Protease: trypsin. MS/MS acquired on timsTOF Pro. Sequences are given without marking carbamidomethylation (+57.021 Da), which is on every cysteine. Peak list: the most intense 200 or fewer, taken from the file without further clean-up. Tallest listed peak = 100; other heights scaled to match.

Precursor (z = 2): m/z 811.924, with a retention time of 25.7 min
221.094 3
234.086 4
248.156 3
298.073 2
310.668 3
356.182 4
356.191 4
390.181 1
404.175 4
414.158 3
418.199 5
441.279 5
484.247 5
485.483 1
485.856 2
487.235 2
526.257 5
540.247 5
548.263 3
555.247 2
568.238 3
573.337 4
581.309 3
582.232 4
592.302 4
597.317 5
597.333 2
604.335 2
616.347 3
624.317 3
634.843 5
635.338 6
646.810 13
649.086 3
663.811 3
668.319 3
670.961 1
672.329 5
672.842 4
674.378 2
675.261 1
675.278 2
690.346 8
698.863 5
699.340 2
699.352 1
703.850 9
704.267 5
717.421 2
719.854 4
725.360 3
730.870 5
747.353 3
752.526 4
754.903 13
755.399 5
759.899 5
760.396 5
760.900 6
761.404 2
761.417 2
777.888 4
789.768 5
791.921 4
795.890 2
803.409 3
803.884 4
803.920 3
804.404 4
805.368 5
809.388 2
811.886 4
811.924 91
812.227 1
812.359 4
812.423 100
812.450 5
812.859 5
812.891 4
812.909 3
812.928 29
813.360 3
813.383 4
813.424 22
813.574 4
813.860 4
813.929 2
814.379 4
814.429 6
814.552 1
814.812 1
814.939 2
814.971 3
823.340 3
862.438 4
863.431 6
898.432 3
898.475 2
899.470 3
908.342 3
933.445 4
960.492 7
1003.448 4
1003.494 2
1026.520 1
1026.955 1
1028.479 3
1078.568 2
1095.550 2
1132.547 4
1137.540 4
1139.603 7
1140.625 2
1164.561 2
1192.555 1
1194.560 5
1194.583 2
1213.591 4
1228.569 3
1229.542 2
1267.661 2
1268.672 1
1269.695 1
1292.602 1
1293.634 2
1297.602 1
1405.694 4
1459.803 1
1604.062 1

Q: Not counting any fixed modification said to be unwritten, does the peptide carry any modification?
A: No modifications to list.

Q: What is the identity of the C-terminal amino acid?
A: The residue is lysine (K).

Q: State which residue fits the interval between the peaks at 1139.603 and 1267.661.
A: Gap: 128.058 | Match: glutamine (Q) | Residue mass: 128.059

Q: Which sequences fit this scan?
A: NLQQLQHSTNQLAK (99%)

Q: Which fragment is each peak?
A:
b3 356.191
y4-H2O 441.279
b4 484.247
y5 573.337
b5 597.333
b11++ 646.810
y6 674.378
y13++ 754.903
y13++ isotope 755.399
y7 761.417
prec-NH3++ 803.409
prec++ 811.924
prec++ isotope 812.423
b7 862.438
y8 898.475
y9 1026.520
y10 1139.603
b10 1164.561
y11 1267.661
y11 isotope 1268.672
b11 1292.602
b12 1405.694

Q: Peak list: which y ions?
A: y5, y6, y7, y8, y9, y10, y11 and y13.

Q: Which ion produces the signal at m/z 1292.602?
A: You are looking at b11 at m/z 1292.602, which corresponds to the first 11 residues (NLQQLQHSTNQ), charge 1+.